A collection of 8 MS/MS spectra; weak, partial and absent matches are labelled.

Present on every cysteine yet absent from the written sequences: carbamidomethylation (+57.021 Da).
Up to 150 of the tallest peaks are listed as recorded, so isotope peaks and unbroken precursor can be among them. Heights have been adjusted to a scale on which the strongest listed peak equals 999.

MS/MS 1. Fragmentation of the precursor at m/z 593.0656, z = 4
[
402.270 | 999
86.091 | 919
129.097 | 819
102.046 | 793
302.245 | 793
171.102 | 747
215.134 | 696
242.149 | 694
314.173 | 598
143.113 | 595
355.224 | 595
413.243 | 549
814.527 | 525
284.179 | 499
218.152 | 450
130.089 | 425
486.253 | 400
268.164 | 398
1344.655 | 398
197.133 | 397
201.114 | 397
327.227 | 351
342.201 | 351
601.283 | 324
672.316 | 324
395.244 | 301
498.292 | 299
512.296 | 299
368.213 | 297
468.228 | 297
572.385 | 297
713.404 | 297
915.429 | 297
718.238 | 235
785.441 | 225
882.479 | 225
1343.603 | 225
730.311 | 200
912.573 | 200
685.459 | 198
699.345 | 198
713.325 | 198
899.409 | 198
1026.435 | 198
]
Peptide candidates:
1. AVEDKLEDANEEIVELAVALAK (toss-up, 60%)
Assignments: 130.089 = y1-NH3, 218.152 = y2, 402.270 = y4, 572.385 = y6, 672.316 = b12 2+, 685.459 = y7, 1343.603 = b12

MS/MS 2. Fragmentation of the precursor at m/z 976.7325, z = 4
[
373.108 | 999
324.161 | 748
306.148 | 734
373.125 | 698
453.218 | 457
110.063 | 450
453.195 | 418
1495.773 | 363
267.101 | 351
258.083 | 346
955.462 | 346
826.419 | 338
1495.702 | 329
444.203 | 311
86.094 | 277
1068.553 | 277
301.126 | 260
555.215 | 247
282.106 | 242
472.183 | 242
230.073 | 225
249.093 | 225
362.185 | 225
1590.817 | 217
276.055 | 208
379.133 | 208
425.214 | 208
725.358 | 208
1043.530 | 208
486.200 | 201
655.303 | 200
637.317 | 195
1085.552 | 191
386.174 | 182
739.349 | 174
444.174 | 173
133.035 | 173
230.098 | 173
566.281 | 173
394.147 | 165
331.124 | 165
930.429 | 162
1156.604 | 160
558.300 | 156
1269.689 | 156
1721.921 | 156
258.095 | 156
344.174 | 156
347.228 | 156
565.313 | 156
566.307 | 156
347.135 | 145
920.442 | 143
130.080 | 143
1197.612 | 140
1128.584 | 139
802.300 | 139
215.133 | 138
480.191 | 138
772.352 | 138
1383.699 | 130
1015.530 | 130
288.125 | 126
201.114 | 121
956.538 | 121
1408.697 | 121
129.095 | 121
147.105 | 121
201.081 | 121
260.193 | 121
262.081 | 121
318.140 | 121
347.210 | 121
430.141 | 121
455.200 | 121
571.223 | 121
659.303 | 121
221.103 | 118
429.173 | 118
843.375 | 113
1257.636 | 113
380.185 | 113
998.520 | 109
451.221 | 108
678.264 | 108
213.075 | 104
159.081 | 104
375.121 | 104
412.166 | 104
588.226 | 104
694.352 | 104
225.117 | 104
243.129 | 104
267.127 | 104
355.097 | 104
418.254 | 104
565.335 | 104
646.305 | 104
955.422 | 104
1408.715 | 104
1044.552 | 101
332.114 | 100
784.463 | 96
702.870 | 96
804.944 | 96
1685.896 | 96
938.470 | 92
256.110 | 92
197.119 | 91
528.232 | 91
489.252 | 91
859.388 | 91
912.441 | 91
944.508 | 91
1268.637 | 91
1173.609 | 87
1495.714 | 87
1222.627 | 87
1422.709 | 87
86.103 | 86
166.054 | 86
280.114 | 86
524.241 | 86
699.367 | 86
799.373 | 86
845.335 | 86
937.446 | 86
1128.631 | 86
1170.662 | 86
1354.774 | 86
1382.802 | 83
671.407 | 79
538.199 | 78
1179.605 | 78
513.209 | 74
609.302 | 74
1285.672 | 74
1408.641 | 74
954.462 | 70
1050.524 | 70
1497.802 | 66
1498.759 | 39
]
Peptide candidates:
1. SVHELAGTLDRNDSIILPCDVTNDAEIETCFASIK (very likely, 90%)
Mods: only the fixed ones
Molecular formula: C165H267N45O60S2
Precursor error: +8.8 ppm
Intensity explained: 19%
Order not shown by the fragments: S1-H3, L5-G7, T8-R11, N12-D13, I15-D24, A25-E26, F31-A32, I34-K35
Assignments: 86.094 = imm L/I, 260.193 = y2, 324.161 = b3, 347.228 = y3, 425.214 = a4, 453.218 = b4, 565.335 = y5, 694.352 = b7, 725.358 = y6, 739.349 = b14-H2O 2+, 826.419 = y7, 937.446 = y8-H2O, 955.462 = y8, 1050.524 = y9-H2O, 1068.553 = y9, 1179.605 = b11, 1268.637 = y11, 1408.697 = b13, 1495.702 = b14, 1590.817 = b15-H2O

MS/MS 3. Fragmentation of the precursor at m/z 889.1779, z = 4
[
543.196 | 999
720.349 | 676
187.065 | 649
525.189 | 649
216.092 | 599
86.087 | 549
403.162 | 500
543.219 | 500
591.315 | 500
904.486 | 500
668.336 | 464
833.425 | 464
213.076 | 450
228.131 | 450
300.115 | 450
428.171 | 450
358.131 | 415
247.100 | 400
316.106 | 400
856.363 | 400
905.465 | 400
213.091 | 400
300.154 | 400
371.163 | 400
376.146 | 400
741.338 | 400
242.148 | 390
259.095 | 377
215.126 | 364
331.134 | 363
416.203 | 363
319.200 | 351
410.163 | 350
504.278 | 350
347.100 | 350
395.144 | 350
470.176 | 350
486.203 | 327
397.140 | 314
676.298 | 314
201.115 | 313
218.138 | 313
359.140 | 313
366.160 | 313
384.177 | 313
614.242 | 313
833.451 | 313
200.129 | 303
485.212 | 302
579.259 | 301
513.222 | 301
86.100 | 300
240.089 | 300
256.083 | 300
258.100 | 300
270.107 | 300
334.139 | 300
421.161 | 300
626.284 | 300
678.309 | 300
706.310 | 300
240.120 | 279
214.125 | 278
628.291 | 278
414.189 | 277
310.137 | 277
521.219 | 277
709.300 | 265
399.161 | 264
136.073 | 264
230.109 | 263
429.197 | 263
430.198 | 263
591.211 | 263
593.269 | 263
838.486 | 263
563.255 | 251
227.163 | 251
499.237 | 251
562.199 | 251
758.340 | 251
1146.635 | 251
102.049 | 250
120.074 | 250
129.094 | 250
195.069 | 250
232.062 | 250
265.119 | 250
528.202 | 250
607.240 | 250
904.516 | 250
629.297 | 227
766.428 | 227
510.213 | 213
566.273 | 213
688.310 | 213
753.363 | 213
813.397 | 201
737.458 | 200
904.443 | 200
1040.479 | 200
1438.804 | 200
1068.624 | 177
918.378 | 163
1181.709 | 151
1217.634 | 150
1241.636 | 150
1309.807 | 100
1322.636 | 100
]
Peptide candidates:
1. GEEQYVFADCAINIAPDSQDLAEIAIESANTAK (very likely, 90%)
Mods: only the fixed ones
Molecular formula: C152H237N39O57S
Precursor error: +7.3 ppm
Intensity explained: 13%
Order not shown by the fragments: G1-Y5, F7-L21, A22-I24, A29-N30, T31-K33
Assignments: 86.100 = imm L/I, 136.073 = imm Y, 319.200 = y3, 504.278 = y5, 591.315 = y6, 607.240 = b5, 678.309 = a6, 688.310 = b6-H2O, 706.310 = b6, 720.349 = y7, 833.425 = y8, 904.486 = y9, 1217.634 = y12

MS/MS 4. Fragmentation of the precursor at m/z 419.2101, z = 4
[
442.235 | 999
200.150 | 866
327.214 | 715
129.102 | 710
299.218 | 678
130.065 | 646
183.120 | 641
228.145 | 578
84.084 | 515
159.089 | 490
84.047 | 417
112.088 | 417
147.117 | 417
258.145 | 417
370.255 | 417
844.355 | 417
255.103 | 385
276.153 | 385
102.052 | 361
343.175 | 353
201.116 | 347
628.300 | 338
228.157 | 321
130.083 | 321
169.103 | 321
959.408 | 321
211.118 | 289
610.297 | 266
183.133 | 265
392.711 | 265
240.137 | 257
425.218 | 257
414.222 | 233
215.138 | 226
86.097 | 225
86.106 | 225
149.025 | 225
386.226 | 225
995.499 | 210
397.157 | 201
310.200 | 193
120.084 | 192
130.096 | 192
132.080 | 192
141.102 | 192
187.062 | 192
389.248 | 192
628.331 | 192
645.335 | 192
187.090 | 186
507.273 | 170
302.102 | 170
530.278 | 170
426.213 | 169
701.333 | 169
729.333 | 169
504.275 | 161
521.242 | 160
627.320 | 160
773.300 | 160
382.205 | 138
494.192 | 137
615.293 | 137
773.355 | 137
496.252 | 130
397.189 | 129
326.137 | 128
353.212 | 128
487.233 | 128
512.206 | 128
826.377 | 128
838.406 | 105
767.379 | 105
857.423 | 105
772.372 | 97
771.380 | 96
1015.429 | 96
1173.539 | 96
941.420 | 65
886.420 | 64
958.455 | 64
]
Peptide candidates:
1. RAVDADRAWEDLEK (near certain, 99%)
Mods: none
Molecular formula: C71H112N22O25
Precursor error: -3.3 ppm
Intensity explained: 42%
Order not shown by the fragments: R1-A2, A5-D6, A8-E10, D11-L12, E13-K14
Assignments: 86.097 = imm L/I, 112.088 = imm R-NH3, 129.102 = y1-H2O, 159.089 = imm W, 200.150 = a2, 211.118 = b2-NH3, 228.145 = b2, 258.145 = y2-H2O, 276.153 = y2, 299.218 = a3, 327.214 = b3, 343.175 = int ADR, 392.711 = b7 2+, 414.222 = int RAW, 425.218 = b4-NH3, 442.235 = b4, 487.233 = y4-NH3, 496.252 = b5-NH3, 504.275 = y4, 610.297 = b6-H2O, 615.293 = y5-H2O, 628.300 = b6, 767.379 = b7-NH3, 838.406 = b8-NH3

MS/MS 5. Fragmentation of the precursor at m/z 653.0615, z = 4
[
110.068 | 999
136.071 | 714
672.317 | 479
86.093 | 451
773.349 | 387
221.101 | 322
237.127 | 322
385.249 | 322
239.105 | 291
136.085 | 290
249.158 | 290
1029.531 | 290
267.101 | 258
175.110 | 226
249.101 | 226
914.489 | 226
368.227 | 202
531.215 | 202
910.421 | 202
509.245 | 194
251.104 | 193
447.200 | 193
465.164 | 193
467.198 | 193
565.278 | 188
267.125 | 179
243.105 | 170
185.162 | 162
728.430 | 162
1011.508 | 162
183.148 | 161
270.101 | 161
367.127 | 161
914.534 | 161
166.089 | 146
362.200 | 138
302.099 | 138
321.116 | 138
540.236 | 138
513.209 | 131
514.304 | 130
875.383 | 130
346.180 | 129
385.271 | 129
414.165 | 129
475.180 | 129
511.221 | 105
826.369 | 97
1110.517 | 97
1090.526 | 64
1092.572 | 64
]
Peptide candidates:
1. VLEHTYEHVDYISLHTYYGNR (very likely, 90%)
Mods: none
Molecular formula: C119H169N31O36
Precursor error: -6.8 ppm
Intensity explained: 31%
Order not shown by the fragments: V1-I12, S13-L14, G19-R21
Assignments: 86.093 = imm L/I, 110.068 = imm H, 185.162 = a2, 346.180 = y3, 447.200 = y7-NH3 2+, 509.245 = y4, 531.215 = int EHTY, 672.317 = y5, 773.349 = y6, 910.421 = y7, 1090.526 = b9-H2O, 1110.517 = y9

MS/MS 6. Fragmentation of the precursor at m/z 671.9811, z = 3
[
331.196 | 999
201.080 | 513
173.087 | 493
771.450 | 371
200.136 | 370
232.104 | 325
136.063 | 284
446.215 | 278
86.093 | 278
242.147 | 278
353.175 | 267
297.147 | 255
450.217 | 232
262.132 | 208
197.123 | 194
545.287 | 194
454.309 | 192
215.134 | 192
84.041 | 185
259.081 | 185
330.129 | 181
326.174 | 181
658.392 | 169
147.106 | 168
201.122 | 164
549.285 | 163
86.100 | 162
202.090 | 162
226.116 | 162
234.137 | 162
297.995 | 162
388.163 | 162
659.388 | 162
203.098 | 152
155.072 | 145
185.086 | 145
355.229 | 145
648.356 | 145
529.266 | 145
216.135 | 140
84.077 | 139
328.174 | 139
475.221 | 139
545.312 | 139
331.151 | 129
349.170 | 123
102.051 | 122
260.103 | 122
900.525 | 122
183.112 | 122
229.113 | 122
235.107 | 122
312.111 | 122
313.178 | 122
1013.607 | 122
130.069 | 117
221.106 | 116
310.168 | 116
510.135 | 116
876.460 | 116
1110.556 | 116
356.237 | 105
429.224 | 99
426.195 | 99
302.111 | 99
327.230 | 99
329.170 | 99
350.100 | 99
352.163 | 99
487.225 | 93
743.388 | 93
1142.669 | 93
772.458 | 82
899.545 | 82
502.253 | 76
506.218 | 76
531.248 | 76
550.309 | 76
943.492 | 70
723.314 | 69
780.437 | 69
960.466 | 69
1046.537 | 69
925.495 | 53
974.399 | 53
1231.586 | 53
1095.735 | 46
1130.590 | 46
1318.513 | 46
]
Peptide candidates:
1. NICVIGSCSM(ox)DLVVTSDK (very likely, 90%)
Mods: oxidation on M10
Molecular formula: C81H140N22O31S3
Precursor error: -0.1 ppm
Intensity explained: 11%
Order not shown by the fragments: N1-C3, I5-M10, D11-L12, S16-K18
Assignments: 200.136 = a2, 349.170 = y3, 388.163 = b3, 450.217 = y4, 487.225 = b4, 549.285 = y5, 648.356 = y6, 876.460 = y8, 974.399 = b9-NH3, 1046.537 = y10-CH4SO

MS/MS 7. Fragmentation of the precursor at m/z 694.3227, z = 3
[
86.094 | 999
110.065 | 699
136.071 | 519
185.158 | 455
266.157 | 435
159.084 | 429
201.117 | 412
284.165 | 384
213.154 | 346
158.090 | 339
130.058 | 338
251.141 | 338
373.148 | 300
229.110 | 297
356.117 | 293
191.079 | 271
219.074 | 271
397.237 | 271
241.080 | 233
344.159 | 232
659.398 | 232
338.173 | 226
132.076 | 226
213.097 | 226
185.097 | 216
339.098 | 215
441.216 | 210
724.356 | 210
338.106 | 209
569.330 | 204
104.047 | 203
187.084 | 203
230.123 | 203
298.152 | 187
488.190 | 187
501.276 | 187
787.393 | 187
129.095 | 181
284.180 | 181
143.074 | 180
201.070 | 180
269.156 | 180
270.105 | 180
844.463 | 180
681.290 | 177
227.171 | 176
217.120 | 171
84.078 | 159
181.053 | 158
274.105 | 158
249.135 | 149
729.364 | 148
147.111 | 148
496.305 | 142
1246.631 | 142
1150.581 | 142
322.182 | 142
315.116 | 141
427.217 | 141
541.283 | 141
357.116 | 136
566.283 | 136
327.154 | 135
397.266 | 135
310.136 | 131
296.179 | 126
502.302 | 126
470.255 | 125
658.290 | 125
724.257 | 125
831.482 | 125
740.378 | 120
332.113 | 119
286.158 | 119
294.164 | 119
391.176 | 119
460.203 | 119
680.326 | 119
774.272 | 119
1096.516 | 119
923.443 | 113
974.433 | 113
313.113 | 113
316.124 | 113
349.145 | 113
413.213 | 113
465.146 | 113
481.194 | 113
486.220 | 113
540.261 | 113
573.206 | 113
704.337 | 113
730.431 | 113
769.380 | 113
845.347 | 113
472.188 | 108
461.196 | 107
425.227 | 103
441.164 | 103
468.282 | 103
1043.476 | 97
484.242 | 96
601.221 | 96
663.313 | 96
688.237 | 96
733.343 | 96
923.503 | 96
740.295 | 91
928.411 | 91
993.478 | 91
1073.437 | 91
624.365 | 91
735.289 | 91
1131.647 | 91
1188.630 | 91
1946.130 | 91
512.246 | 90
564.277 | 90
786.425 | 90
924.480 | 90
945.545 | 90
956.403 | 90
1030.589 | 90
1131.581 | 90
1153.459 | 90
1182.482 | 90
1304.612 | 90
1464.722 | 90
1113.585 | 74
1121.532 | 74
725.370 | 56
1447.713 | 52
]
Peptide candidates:
1. WADIMSMDGTENAYVLHK (very likely, 90%)
Mods: none
Molecular formula: C91H137N23O29S2
Precursor error: +3.3 ppm
Intensity explained: 15%
Order not shown by the fragments: W1-D3, I4-M7, G9-E11, Y14-L16
Assignments: 86.094 = imm L/I, 147.111 = y1, 266.157 = y2-H2O, 284.165 = y2, 373.148 = b3, 566.283 = y10 2+, 659.398 = y5, 680.326 = y12-H2O 2+, 730.431 = y6, 844.463 = y7, 1113.585 = y10-H2O, 1131.581 = y10, 1246.631 = y11

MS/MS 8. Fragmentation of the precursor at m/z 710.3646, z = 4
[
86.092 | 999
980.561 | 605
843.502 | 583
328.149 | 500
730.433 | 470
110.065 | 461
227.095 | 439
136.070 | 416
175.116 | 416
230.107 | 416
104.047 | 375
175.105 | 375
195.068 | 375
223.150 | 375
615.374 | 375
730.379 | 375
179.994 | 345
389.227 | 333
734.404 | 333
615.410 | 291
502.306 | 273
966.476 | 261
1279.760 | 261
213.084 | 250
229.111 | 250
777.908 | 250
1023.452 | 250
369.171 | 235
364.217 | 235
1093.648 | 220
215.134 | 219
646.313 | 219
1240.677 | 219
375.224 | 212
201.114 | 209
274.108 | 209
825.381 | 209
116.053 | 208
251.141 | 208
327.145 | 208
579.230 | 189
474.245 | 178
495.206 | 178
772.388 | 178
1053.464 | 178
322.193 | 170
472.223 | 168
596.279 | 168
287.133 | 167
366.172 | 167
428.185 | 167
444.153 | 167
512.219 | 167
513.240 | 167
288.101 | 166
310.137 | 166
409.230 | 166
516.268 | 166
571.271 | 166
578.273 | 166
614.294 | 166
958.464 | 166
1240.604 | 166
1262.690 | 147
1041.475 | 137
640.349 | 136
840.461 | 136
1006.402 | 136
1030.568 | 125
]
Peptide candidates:
1. TQTNPETGQTIISGMGELHLDIIVDR (very likely, 90%)
Mods: none
Molecular formula: C120H200N34O43S
Precursor error: +2.2 ppm
Intensity explained: 21%
Order not shown by the fragments: T1-I12, G14-M15, G16-E17, L20-D21, I23-D25
Assignments: 175.116 = y1, 213.084 = b2-NH3, 428.185 = b4-NH3, 502.306 = y4, 615.374 = y5, 640.349 = y11 2+, 734.404 = y13 2+, 777.908 = y14 2+, 843.502 = y7, 980.561 = y8, 1041.475 = b10-NH3, 1093.648 = y9, 1262.690 = y11-NH3

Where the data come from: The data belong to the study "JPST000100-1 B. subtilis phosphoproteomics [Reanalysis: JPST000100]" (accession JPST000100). Sample: Bacillus subtilis. Sample conditions: extract: phosphopeptide enrichment. Digestion protease: trypsin. Data acquired on TripleTOF 5600.